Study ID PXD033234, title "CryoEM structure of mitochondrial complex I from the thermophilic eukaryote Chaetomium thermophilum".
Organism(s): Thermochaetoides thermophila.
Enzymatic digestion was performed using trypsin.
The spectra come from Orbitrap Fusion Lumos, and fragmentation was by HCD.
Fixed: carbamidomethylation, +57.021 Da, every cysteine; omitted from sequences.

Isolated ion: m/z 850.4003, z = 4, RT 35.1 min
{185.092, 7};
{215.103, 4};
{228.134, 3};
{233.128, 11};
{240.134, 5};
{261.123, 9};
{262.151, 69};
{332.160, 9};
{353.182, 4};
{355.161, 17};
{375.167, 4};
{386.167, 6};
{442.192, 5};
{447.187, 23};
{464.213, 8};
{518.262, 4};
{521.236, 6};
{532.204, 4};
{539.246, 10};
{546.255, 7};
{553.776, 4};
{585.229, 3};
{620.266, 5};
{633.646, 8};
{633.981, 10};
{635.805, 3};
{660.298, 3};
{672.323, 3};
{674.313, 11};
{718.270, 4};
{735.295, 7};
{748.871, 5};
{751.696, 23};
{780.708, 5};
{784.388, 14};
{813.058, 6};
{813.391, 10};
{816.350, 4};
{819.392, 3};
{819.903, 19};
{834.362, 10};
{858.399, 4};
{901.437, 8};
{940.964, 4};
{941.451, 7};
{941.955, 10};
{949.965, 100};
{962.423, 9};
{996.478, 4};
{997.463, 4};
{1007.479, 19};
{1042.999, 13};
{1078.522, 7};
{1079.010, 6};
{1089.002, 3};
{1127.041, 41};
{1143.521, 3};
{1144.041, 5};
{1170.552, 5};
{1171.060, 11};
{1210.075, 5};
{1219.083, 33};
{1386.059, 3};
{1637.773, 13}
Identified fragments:
  262.151 y(2)
  553.776 y(10)(2+)
  748.871 y(13)(2+)
  784.388 y(14)(2+)
  819.903 y(15)(2+)
  901.437 y(16)(2+)
  949.965 y(17)(2+)
  633.646 y(17)(3+)
  1007.479 y(18)(2+)
  1042.999 y(19)(2+)
  1078.522 y(20)(2+)
  1127.041 y(21)(2+)
  751.696 y(21)(3+)
  1170.552 y(22)(2+)
  780.708 y(22)(3+)
  1219.083 y(23)(2+)
  813.058 y(23)(3+)
  386.167 b(4)
  620.266 b(6)
  735.295 b(7)
  834.362 b(8)
  962.423 b(9)
  940.964 y(17)-H2O(2+)
  941.451 y(17)-NH3(2+)
  1210.075 y(23)-H2O(2+)
  532.204 b(5)-NH3
  718.270 b(7)-NH3
  816.350 b(8)-H2O
  185.092 int PS
  215.103 int DV
  228.134 int VQ
  233.128 int PY-CO
  240.134 int PAA
  261.123 int PY
  332.160 int PYA
  353.182 int PSPA
  355.161 int PAAD
  375.167 int NPY
  447.187 int PYAD
  539.246 int PSPAAD
  546.255 int PYADV
  674.313 int PYADVQ
  633.981 y(17)(3+) iso1
  813.391 y(23)(3+) iso1
  941.955 y(17)-NH3(2+) iso1
  1171.060 y(22)(2+) iso1
Peptide: SSNPYADVQPSPAADPYAANLYHNAPRPGDSR
Est. probability: 99%
Also possible: none in contention
Modified residues: none | Elemental formula: C147H216N44O50 | Calculated monoisotopic mass: 3397.5712 Da | Explained intensity: 88% | Backbone bonds with an ion: 17 of 31